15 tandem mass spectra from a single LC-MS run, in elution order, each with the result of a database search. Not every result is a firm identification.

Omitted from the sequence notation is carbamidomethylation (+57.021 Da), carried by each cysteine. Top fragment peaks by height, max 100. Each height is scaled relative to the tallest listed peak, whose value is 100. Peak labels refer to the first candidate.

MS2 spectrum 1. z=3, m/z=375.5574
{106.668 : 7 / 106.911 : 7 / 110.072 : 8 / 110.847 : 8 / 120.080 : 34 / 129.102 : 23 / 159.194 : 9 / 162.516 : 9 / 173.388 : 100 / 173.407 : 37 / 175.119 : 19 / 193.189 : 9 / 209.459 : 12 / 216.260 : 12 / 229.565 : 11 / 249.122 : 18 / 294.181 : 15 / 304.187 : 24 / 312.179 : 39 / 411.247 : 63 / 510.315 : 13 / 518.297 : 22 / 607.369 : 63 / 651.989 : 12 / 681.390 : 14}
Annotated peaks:
  607.369 y5
  411.247 y3
  312.179 y2
  120.080 imm(F)
  304.187 y5(2+)
  518.297 b4
  175.119 y1
  249.122 a2
  510.315 y4
  110.072 imm(H)
Best hit: FEKIPVVHR
Confidence: 99%
Runners-up: -
Formula: C53H85N15O12; Residues whose order the peaks leave open: F1-I4

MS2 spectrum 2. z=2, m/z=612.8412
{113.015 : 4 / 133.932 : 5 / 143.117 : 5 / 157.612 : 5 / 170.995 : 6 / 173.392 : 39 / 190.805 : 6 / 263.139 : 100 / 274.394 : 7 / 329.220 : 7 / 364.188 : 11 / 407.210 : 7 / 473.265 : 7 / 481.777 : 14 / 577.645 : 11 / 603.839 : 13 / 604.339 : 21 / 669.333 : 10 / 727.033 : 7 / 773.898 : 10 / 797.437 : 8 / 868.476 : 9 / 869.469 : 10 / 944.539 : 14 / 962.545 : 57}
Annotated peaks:
  263.139 y2
  962.545 b10
  604.339 parent-17(2+)
  944.539 b10-18
  481.777 b10(2+)
  603.839 parent-18(2+)
  364.188 y3
  669.333 y6
  868.476 y8
  797.437 y7
  473.265 b10-17(2+)
  143.117 a2
Best hit: LGSVAKPHATPF
Confidence: 90%
Runners-up: -
Formula: C57H89N15O15; Residues whose order the peaks leave open: L1-V4, P7-A9, P11-F12

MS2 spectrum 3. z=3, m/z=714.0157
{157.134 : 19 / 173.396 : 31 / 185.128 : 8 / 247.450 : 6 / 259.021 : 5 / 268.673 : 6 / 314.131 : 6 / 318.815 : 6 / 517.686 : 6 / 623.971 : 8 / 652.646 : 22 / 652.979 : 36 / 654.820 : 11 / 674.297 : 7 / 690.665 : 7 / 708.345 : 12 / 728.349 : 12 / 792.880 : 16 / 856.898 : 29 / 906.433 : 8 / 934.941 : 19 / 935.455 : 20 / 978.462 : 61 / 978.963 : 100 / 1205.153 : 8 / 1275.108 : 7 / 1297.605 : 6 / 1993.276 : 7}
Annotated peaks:
  978.963 y16(2+)+i
  978.462 y16(2+)
  652.979 y16(3+)+i
  856.898 y13(2+)
  652.646 y16(3+)
  157.134 a2
  934.941 y15(2+)
  792.880 y12(2+)
  708.345 parent-17(3+)
  728.349 y11(2+)
  654.820 y10(2+)
  906.433 y14(2+)
  185.128 b2
Best hit: ALSGVQQ(deam)FSHFQEHPDRR
Confidence: 80%
Runners-up: ALSGVQ(deam)QFSHFQEHPDRR (5%)

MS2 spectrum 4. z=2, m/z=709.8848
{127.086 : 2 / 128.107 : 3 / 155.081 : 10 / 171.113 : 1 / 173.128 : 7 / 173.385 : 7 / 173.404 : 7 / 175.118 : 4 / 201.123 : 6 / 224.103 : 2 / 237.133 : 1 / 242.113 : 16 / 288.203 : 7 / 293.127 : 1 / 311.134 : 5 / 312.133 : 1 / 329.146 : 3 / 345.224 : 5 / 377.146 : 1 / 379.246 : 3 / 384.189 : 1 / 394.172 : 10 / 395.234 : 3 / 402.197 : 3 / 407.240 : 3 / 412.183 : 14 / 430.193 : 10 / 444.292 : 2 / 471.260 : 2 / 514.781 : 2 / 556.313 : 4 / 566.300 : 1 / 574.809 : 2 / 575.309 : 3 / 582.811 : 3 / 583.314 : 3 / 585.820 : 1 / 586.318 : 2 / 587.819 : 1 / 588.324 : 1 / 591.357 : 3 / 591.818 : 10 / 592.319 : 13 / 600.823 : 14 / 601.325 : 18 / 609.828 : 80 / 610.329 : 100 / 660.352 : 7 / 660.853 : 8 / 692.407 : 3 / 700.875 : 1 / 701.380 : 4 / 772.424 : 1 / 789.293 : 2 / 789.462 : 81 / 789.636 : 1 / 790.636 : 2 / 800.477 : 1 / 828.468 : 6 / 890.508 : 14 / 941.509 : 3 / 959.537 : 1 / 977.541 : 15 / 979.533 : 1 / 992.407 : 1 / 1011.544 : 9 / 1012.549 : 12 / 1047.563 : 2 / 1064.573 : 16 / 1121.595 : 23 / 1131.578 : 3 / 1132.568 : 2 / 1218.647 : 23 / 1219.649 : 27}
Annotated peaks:
  610.329 y12(2+)+i
  789.462 y7
  609.828 y12(2+)
  1219.649 y12+i
  1218.647 y12
  1121.595 y11
  601.325 y12-18(2+)+i
  1064.573 y10
  242.113 internal PGS
  977.541 y9
  890.508 y8
  600.823 y12-18(2+)
  155.081 internal PG
  430.193 internal PGSST
  660.853 y13(2+)+i
  173.128 a2
  660.352 y13(2+)
  201.123 b2
  345.224 y3
  175.118 y1
  692.407 y6
  591.357 y5
  329.146 internal PGSS
  395.234 y7(2+)
  444.292 y4
  127.086 internal PG-28
  224.103 internal PGS-18
  959.537 y9-18
  171.113 internal VA
  700.875 parent-18(2+)
Best hit: VTPGSSTPTFVAVR
Confidence: 99%
Runners-up: -
Formula: C63H103N17O20; Residues whose order the peaks leave open: A12-V13

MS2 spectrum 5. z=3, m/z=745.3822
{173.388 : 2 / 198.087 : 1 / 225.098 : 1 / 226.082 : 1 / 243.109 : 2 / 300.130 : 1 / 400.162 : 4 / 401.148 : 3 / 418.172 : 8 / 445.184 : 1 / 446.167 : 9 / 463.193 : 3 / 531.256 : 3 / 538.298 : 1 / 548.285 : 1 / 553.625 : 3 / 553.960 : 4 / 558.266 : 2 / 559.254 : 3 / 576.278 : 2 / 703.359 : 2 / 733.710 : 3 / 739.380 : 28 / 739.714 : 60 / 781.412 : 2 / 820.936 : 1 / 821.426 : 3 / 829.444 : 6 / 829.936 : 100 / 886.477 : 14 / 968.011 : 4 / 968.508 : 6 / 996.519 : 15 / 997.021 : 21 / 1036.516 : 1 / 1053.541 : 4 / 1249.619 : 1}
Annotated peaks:
  829.936 y15(2+)
  739.714 parent-17(3+)
  739.380 parent-18(3+)
  997.021 y18(2+)+i
  996.519 y18(2+)
  886.477 y16(2+)
  446.167 b4-17
  968.508 y17(2+)+i
  968.011 y17(2+)
  1053.541 y19(2+)
  463.193 b4
  821.426 y15-17(2+)
  559.254 b5-17
  781.412 y14(2+)
  558.266 b5-18
  703.359 y12(2+)
  243.109 b2
  576.278 b5
  226.082 b2-17
  548.285 a5
  820.936 y15-18(2+)
  1249.619 y11
  300.130 b3
  445.184 b4-18
  538.298 y4
  225.098 b2-18
Best hit: QNGYIPGVRPGQATQQ(deam)YLSR
Confidence: 30%
Runners-up: QNGYIPGVRPGQ(deam)ATQQYLSR (30%); QNGYIPGVRPGQATQ(deam)QYLSR (30%)

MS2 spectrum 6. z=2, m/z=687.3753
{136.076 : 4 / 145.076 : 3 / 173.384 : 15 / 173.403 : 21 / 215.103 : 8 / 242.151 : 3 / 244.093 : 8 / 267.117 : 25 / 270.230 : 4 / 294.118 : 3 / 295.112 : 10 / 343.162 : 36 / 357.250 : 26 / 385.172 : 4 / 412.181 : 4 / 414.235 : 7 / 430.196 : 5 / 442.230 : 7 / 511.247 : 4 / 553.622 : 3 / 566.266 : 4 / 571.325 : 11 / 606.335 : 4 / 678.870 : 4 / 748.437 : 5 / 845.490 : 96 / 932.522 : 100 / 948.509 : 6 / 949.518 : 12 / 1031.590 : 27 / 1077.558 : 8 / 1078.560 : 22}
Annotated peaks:
  932.522 y8
  845.490 y7
  343.162 b3
  1031.590 y9
  571.325 y10-18(2+)
  215.103 b2
  244.093 internal DQ
  442.230 b4
  414.235 a4
  748.437 y6
  430.196 internal DQVS
  136.076 imm(Y)
  511.247 b5-18
Best hit: VDQVSPSPLLYR
Confidence: 90%
Runners-up: -
Formula: C62H100N16O19; Residues whose order the peaks leave open: V1-D2, S7-R12

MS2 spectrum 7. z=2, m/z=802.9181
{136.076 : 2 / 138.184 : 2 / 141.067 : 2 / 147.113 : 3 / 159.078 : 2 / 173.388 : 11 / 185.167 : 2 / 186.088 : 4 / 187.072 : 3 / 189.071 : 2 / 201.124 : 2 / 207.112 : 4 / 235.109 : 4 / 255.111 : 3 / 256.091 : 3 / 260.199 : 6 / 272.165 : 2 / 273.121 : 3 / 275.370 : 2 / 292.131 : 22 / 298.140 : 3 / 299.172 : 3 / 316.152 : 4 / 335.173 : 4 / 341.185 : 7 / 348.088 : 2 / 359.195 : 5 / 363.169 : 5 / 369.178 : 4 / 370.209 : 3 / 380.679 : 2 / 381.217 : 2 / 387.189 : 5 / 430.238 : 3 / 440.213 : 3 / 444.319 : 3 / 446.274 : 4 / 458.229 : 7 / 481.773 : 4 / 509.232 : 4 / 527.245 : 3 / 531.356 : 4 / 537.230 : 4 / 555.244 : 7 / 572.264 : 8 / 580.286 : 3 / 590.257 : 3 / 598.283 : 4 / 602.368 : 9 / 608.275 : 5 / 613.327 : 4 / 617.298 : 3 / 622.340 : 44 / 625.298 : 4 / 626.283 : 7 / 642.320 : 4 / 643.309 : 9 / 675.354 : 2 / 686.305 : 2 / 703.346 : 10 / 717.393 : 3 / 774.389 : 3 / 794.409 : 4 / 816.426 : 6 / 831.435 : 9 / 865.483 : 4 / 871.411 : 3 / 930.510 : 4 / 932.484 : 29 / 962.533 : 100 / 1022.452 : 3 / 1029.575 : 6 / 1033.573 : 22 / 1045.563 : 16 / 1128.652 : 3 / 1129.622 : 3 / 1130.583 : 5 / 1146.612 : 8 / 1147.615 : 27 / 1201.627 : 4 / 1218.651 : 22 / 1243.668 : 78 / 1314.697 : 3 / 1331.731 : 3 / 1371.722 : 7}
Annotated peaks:
  962.533 y9
  1147.615 y11
  1218.651 y12
  1033.573 y10
  643.309 b7
  572.264 b6
  555.244 b6-17
  458.229 b5
  626.283 b7-17
  260.199 y2
  387.189 b4
  359.195 a4
  1130.583 y11-17
  794.409 parent-17(2+)
  369.178 b4-18
  625.298 b7-18
  186.088 internal AN
  1201.627 y12-17
  531.356 y5
  481.773 y9(2+)
  316.152 internal N(deam)SL
  865.483 y8
  590.257 internal PGNYSA
  298.140 internal N(deam)SL-18
  1331.731 y13
  147.113 y1
  187.072 b2
  440.213 b5-18
  299.172 internal LAN
  370.209 internal LANA
  444.319 y4
  256.091 b3-18
  201.124 internal SL
  136.076 imm(Y)
  159.078 a2
Best hit: AN(deam)SLANAPGNYSAIIK
Confidence: 90%
Runners-up: -
Formula: C70H113N19O24; Residues whose order the peaks leave open: A1-N2, G9-Y11, A13-I14

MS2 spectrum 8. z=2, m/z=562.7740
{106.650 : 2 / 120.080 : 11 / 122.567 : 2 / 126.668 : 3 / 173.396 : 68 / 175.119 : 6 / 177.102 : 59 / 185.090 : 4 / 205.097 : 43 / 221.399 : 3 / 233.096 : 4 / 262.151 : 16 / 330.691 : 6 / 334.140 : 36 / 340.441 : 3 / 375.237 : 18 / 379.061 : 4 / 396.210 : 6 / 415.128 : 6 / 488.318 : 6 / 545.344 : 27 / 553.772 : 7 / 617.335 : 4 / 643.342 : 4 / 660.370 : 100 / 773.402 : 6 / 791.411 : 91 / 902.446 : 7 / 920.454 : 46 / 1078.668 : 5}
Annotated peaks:
  660.370 y6
  791.411 y7
  177.102 a2
  920.454 y8
  205.097 b2
  334.140 b3
  545.344 y5
  375.237 y3
  262.151 y2
  120.080 imm(F)
  902.446 y8-18
  553.772 parent-18(2+)
  773.402 y7-18
  175.119 y1
  396.210 y7(2+)
  330.691 y6(2+)
  488.318 y4
  643.342 y6-17
Best hit: GFEMN(deam)GLLSR
Confidence: 99%
Runners-up: -
Formula: C48H77N13O16S; Residues whose order the peaks leave open: G1-F2

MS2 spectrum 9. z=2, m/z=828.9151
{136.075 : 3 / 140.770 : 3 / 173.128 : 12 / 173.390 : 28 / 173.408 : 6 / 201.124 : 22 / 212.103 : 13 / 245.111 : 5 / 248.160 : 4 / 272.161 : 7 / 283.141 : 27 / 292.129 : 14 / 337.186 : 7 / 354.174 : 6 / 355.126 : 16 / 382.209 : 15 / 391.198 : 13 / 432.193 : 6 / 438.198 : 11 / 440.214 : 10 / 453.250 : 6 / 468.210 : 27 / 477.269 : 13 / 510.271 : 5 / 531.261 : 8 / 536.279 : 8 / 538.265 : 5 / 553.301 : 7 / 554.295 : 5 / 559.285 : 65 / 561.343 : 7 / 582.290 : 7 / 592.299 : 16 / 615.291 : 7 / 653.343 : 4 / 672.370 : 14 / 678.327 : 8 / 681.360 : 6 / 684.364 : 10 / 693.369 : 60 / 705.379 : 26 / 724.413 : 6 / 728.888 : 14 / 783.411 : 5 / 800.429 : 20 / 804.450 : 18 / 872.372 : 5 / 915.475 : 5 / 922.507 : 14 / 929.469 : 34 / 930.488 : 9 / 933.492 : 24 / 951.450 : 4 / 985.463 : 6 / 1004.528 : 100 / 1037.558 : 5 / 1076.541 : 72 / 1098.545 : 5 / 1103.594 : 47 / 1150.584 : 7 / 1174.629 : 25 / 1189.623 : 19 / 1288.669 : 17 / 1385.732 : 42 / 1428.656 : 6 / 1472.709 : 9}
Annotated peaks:
  1076.541 y9
  559.285 y5
  929.469 y8
  468.210 b5
  800.429 y7
  1189.623 y10
  355.126 internal AN(-nh3)GE
  672.370 y6
  391.198 y3
  440.214 a5
  1472.709 y13
  985.463 b9
  1098.545 b10
Best hit: IAN(-nh3)GEIFEQIPASER
Confidence: 70%
Runners-up: none of these (30%)

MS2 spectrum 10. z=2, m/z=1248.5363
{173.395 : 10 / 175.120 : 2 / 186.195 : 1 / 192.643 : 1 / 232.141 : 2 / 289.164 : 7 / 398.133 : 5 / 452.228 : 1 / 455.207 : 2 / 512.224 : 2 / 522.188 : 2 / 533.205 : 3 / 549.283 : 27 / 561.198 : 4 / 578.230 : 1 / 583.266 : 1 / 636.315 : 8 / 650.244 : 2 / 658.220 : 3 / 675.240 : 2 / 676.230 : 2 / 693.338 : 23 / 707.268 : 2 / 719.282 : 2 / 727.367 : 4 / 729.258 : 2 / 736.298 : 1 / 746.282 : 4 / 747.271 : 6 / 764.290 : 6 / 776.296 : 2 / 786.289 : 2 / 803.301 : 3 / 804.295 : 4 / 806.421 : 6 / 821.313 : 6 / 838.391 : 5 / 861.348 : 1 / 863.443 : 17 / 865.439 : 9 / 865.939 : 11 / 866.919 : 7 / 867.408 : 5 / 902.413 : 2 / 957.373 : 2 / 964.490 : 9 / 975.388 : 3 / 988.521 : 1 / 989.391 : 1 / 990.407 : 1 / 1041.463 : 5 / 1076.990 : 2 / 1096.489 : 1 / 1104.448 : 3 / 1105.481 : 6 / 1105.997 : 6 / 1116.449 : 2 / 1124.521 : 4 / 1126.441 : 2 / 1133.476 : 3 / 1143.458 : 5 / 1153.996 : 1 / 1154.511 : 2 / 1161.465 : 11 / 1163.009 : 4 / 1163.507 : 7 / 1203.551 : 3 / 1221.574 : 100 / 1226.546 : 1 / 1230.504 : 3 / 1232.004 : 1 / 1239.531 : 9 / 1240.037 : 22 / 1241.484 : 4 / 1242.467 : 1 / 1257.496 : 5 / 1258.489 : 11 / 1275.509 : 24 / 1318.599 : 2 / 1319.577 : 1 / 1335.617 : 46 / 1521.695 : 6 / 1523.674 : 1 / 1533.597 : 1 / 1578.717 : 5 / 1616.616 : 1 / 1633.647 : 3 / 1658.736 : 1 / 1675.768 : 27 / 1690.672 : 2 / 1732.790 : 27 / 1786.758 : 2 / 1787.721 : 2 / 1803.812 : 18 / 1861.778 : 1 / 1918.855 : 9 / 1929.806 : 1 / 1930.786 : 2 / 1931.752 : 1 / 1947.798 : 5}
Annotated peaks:
  1221.574 y12
  1335.617 y13
  1732.790 y17
  549.283 y5
  1675.768 y16
  1275.509 b13
  693.338 y7
  1240.037 parent-17(2+)
  1803.812 y18
  863.443 y9
  1258.489 b13-17
  1161.465 b12
  1239.531 parent-18(2+)
  964.490 y10
  1918.855 y19
  636.315 y6
  289.164 y3
  1163.507 y23(2+)+i
  764.290 b8
  747.271 b8-17
  806.421 y8
  1521.695 y14
  821.313 b9
  1105.481 y22(2+)
  1143.458 b12-18
  838.391 y16(2+)
  1257.496 b13-18
  398.133 b5-17
  1041.463 y20(2+)
  1578.717 y15
  1947.798 b20
  804.295 b9-17
  746.282 b8-18
  561.198 b6-17
  1124.521 y11
  1163.009 y23(2+)
  1203.551 y12-18
  1633.647 b16
  975.388 b11
  803.301 b9-18
  1133.476 a12
  676.230 b7-17
  902.413 y18(2+)
  1318.599 y13-17
  175.120 y1
  455.207 internal PGWN
  1930.786 b20-17
  1154.511 y23-17(2+)
  957.373 b11-18
  1076.990 y21(2+)
  232.141 y2
  675.240 b7-18
  1690.672 b17
  1658.736 y16-17
  452.228 y4
  1096.489 y22-18(2+)
  736.298 a8
  1616.616 b16-17
  1929.806 b20-18
  1153.996 y23-18(2+)
  578.230 b6
Best hit: GNN(deam)GAYDAGPGWNPCTGLGSPYGGR
Confidence: 90%
Runners-up: GN(deam)NGAYDAGPGWNPCTGLGSPYGGR (5%)
Formula: C106H150N32O37S; Residues whose order the peaks leave open: G1-N2

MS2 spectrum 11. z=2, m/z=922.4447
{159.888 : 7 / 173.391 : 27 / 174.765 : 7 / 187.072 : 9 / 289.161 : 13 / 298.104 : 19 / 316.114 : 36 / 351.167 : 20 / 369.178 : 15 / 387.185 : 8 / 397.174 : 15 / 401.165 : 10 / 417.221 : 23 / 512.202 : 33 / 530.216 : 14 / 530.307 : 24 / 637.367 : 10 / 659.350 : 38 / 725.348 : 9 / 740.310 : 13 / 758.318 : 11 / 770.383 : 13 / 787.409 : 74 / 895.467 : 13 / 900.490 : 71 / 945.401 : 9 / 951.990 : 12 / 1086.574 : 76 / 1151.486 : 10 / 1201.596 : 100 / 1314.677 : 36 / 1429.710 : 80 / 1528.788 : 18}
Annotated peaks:
  1201.596 y9
  1429.710 y11
  1086.574 y8
  787.409 y6
  900.490 y7
  659.350 y5
  316.114 b3
  1314.677 y10
  512.202 b5-18
  530.307 y4
  417.221 y3
  298.104 b3-18
  1528.788 y12
  397.174 b4-18
  530.216 b5
  770.383 y6-17
  740.310 b7-18
  289.161 y2
  758.318 b7
  401.165 internal GEVD
  187.072 b2
Best hit: EGEVDLDWLQQ(deam)LQNR
Confidence: 98%
Runners-up: -
Formula: C79H122N22O29; Residues whose order the peaks leave open: E1-G2, N14-R15

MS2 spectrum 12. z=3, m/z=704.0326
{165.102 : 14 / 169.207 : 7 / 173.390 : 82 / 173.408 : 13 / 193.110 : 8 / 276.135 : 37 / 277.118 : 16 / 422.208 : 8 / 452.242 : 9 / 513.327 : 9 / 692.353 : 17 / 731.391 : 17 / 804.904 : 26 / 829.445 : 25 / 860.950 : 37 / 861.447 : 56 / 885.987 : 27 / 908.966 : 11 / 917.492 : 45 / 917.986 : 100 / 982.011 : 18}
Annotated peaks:
  917.986 y15(2+)
  861.447 y14(2+)
  276.135 b2
  885.987 y15-64(2+)
  804.904 y13(2+)
  829.445 y14-64(2+)
  982.011 y16(2+)
  731.391 y12(2+)
Best hit: FQILM(ox)YRPLYFFGVGN(deam)K
Confidence: 75%
Runners-up: none of these (25%)

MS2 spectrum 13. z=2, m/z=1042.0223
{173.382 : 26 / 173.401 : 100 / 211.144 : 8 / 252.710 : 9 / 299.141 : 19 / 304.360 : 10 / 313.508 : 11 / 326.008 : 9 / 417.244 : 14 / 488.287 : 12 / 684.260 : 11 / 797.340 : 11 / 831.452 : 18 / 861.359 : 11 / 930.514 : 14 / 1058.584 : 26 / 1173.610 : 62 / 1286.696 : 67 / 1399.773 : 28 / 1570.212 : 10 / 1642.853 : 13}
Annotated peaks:
  1286.696 y11
  1173.610 y10
  1399.773 y12
  1058.584 y9
  299.141 a2
  831.452 y7
  930.514 y8
  417.244 y3
  1642.853 y14
  488.287 y4
  797.340 b7
  684.260 b6
Best hit: YYGGN(deam)QIIDQVETLAIER
Confidence: 50%
Runners-up: YYGGNQ(deam)IIDQVETLAIER (45%)

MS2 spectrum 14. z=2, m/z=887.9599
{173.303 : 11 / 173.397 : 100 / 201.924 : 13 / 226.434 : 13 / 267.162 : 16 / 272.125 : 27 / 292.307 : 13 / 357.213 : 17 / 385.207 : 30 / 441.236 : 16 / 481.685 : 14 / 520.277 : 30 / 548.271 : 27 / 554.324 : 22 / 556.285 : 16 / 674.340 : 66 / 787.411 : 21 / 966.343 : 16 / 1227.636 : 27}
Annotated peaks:
  674.340 y7
  385.207 b4
  520.277 a5
  1227.636 y12
  548.271 b5
  272.125 b3
  787.411 y8
  357.213 a4
  441.236 internal PTLE
Best hit: GVDLYPTLELPVGETAT
Confidence: 90%
Runners-up: -
Formula: C80H127N17O28; Residues whose order the peaks leave open: G1-D3, P6-E9, P11-T17

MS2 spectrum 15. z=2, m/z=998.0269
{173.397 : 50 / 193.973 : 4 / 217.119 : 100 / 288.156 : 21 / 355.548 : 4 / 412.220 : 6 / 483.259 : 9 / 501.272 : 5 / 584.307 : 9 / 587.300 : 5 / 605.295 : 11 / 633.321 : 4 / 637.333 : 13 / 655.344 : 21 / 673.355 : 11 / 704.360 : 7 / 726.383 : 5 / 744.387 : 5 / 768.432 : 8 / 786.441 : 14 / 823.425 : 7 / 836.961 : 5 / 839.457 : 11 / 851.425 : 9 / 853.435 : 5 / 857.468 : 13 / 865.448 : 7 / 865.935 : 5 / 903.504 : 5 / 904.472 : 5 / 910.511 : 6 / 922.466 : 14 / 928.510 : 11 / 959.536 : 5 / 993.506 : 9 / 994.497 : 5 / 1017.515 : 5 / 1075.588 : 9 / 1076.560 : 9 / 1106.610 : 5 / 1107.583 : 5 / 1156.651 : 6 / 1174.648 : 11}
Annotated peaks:
  217.119 y2
  288.156 b3
  655.344 b8-18
  786.441 b9
  857.468 b10
  1174.648 b13
  928.510 b11
  673.355 b8
  839.457 b10-18
  483.259 b6-18
  584.307 b7-18
  1075.588 b12
  768.432 b9-18
  1156.651 b13-18
  412.220 b5-18
  910.511 b11-18
  501.272 b6
Best hit: SLSAAATAIAAFVGFTEVAPT
Confidence: 90%
Runners-up: -
Formula: C91H143N21O29; Residues whose order the peaks leave open: S1-S3, T7-A8, G14-A19, P20-T21

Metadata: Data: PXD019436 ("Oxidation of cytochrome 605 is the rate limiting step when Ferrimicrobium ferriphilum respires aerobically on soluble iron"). The sample was prepared from Ferrimicrobium acidiphilum DSM 19497. Sample conditions: run type: fraction series; strain: DSM 19497; material: cells; fraction: basic reverse phase fraction 09. Proteins were subjected to digestion with trypsin. Instrument: Orbitrap Fusion, HCD.